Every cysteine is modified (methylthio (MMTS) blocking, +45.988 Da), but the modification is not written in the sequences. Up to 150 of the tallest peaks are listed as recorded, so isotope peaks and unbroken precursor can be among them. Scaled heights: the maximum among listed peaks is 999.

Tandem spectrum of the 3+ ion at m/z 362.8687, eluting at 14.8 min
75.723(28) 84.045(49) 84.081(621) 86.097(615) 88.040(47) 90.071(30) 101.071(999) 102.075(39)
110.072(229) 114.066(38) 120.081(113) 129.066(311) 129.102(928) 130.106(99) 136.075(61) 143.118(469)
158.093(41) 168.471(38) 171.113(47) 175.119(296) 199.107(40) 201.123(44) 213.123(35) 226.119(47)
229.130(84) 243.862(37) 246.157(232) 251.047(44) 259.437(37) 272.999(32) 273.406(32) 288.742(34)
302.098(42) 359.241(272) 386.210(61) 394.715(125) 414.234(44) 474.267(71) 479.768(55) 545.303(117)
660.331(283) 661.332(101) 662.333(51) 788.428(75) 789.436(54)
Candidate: GAGIKDADIAR
Confidence: 99%
PTMs: none
Chemical formula: C45H79N15O16
Monoisotopic mass: 1085.5829 Da
Error: +1.2 ppm
Bonds covered: 8 of 10
Organism: Diaphorina citri
Observed mass: 1085.584 Da
Order not fixed by the main ion series: G1-A2, G3-I4
Peak assignments:
- 175.119: y1
- 246.157: y2
- 359.241: y3
- 474.267: y4
- 545.303: y5
- 660.331: y6
- 788.428: y7
- 394.715: y7++
- 479.768: y9++
- 129.066: b2
- 229.130: y2-NH3
- 101.071: a2
- 158.093: a3
- 143.118: internal GI-CO
- 171.113: internal GI
- 302.098: internal DAD
- 414.234: internal GIKD
- 84.081: imm(K-NH3)
- 86.097: imm(L/I)
- 88.040: imm(D)
- 102.075: a2 isotope
- 661.332: y6 isotope
- 662.333: y6 2nd isotope
- 789.436: y7 isotope

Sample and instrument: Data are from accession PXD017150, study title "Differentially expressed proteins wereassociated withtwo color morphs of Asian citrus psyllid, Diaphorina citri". Organism: Diaphorina citri. The digest was prepared with trypsin. Spectra were acquired on Q Exactive.